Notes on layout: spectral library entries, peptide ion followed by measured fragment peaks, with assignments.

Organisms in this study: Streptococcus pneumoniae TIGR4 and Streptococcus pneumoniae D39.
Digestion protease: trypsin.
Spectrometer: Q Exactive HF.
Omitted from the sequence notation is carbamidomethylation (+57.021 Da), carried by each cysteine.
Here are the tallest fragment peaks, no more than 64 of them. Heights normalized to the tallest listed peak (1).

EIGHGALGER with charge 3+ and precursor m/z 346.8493
84.064 [0.27], 86.097 [0.38] <Imm-L/I>, 87.072 [0.06], 92.017 [0.07], 102.071 [0.17], 103.040 [0.04]
110.073 [0.06] <Imm-H>, 114.066 [0.05], 115.055 [0.08], 116.070 [0.06], 120.081 [1.00], 123.988 [0.08]
129.088 [0.17], 134.081 [0.13], 134.993 [0.31], 141.077 [0.04], 143.118 [0.05], 155.081 [0.27]
157.125 [0.05], 158.092 [0.13] <y1-NH3>, 160.043 [0.07], 167.027 [0.15], 171.113 [0.04], 173.092 [0.16]
175.119 [0.65] <y1>, 178.059 [0.06], 183.077 [0.10], 186.124 [0.04], 187.085 [0.05], 191.117 [0.05]
192.013 [0.10], 192.999 [0.06], 195.087 [0.13], 197.128 [0.19], 201.089 [0.04], 210.025 [0.75]
215.139 [0.04] <a2>, 219.146 [0.20], 229.130 [0.14], 246.156 [0.82], 247.156 [0.12], 252.108 [0.06] <int GHG>
260.133 [0.04], 269.132 [0.04], 326.145 [0.08], 328.128 [0.06], 344.162 [0.04], 345.224 [0.61]
348.935 [0.05], 361.183 [0.34] <y3>, 370.195 [0.04] <y7 2+>, 381.187 [0.12], 391.205 [0.07], 419.205 [0.10] <b4-H2O>
474.266 [0.08] <y4>, 475.262 [0.04], 476.225 [0.27] <b5-H2O>, 492.293 [0.35], 519.266 [0.05], 545.302 [0.05] <y5>
547.263 [0.12] <b6-H2O>, 563.327 [0.05], 566.294 [0.07], 602.326 [0.15] <y6>
Assignment confidence: 99%

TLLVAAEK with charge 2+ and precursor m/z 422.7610
70.066 [0.01], 72.081 [0.04] <Imm-V>, 74.061 [0.05] <a1>, 84.062 [0.09], 86.097 [0.24] <Imm-L/I>, 87.080 [0.02]
101.071 [0.10], 102.055 [0.02] <Imm-E>, 110.072 [0.01], 115.088 [0.01], 129.094 [0.11], 130.090 [0.07]
142.124 [0.04], 143.109 [0.15], 147.113 [0.10] <y1>, 169.134 [0.02], 171.113 [0.04] <int VA>, 185.158 [0.08]
187.144 [1.00] <a2>, 197.128 [0.08] <b2-H2O>, 199.162 [0.03], 201.086 [0.02] <int AE>, 210.026 [0.01], 213.160 [0.06] <int LV>
215.139 [0.24] <b2>, 227.177 [0.01] <int LL>, 240.137 [0.03], 242.151 [0.04] <int VAA>, 246.180 [0.01], 258.145 [0.08] <y2-H2O>
259.151 [0.01] <y5 2+>, 272.122 [0.04] <int AAE>, 276.156 [0.07] <y2>, 284.198 [0.08] <int LVA>, 285.204 [0.01], 303.202 [0.02]
327.240 [0.01], 328.223 [0.01] <b3>, 347.193 [0.09] <y3>, 355.235 [0.03] <int LVAA>, 371.192 [0.03] <int VAAE>, 385.207 [0.01]
413.241 [0.02], 414.235 [0.03], 418.230 [0.14] <y4>, 431.263 [0.01], 517.297 [0.06] <y5>, 601.363 [0.02]
630.381 [0.07] <y6>
Assignment confidence: 99%